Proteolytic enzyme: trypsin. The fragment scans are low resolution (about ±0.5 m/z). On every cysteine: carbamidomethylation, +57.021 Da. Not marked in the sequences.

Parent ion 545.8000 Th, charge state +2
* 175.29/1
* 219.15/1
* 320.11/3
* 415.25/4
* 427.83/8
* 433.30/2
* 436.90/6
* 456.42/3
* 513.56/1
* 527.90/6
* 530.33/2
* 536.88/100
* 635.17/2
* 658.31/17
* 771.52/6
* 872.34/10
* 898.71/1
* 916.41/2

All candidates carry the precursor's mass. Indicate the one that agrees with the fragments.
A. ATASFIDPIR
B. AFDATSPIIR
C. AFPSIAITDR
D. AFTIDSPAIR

Pick D, AFTIDSPAIR. A count of matched b and y ions gives 2 for A, 5 for B, 5 for C and 11 for D.

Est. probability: 0.99
Peak labels:
b2 219.15
b3 320.11
b4-H2O 415.25
y8-H2O^2+ 427.83
b4 433.30
y8^2+ 436.90
y4 456.42
b5-H2O 530.33
precursor-H2O^2+ 536.88
y6 658.31
y7 771.52
y8 872.34
b9 916.41